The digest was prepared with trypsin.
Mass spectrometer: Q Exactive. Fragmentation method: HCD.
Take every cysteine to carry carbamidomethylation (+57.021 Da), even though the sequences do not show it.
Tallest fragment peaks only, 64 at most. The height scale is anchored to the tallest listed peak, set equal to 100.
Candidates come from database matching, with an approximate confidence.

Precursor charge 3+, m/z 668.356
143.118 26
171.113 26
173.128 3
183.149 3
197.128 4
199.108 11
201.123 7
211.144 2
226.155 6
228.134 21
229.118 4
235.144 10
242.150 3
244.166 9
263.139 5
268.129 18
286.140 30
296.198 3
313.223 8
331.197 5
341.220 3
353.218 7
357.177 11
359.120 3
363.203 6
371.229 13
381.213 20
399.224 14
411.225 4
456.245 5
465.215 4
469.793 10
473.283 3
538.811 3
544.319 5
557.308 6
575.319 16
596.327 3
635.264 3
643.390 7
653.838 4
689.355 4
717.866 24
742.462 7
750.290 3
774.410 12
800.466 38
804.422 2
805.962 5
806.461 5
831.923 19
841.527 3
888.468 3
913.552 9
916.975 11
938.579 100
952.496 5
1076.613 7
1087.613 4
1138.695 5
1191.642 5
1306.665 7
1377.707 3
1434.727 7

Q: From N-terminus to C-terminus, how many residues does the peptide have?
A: Its length is 19 residues.

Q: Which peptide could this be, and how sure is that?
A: VAGLDLGADDYLPKPFSPK, probability 0.99

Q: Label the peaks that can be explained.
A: a2 = 143.118 | b2 = 171.113 | internal LP-CO = 183.149 | internal LD-CO = 201.123 | internal LP = 211.144 | y2-H2O = 226.155 | b3 = 228.134 | internal LD = 229.118 | internal AGL = 242.150 | y2 = 244.166 | a4 = 313.223 | y3 = 331.197 | b4 = 341.220 | internal AGLD = 357.177 | internal GADD = 359.120 | b5 = 456.245 | y9++ = 538.811 | y5-H2O = 557.308 | y5 = 575.319 | y10++ = 596.327 | y11++ = 653.838 | y12++ = 689.355 | y13++ = 717.866 | y14++ = 774.410 | y7 = 800.466 | y15++ = 831.923 | y16++ = 888.468 | y8 = 913.552 | y17++ = 916.975 | y18++ = 952.496 | y9 = 1076.613 | y10 = 1191.642 | y11 = 1306.665 | y12 = 1377.707 | y13 = 1434.727
Another precursor seems to contribute: TPSIPVVVAGALGR, 2+, precursor 668.90. Ions: b2 = 199.108 | b3 = 286.140 | b4 = 399.224 | y5 = 473.283 | y6 = 544.319 | y7 = 643.390 | y8 = 742.462 | y9 = 841.527 | y10 = 938.579 | y12 = 1138.695